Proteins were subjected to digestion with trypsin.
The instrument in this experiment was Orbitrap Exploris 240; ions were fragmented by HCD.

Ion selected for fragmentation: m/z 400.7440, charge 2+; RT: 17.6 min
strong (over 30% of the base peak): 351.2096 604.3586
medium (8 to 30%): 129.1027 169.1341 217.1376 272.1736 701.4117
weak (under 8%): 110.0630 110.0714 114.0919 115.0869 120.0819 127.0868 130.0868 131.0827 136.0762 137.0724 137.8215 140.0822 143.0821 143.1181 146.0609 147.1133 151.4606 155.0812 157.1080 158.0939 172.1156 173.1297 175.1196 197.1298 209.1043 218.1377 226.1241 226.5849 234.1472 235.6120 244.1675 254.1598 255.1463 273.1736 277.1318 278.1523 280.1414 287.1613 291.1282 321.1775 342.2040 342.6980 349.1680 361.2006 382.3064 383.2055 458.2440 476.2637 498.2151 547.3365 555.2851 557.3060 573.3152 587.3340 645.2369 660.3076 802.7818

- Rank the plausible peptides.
  1) VPGFRPK [95%]

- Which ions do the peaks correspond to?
  120.0819 → F immonium
127.0868 → int(PG-CO)
129.1027 → y1-H2O+
130.0868 → y1-NH3+
147.1133 → y1+
155.0812 → int(PG)
169.1341 → a2+
197.1298 → b2+
244.1675 → y2+
254.1598 → int(RP)
342.6980 → y6-NH3++
351.2096 → y6++
361.2006 → int(GFR)
383.2055 → b4-H2O+
547.3365 → y4+
587.3340 → y5-NH3+
604.3586 → y5+
701.4117 → y6+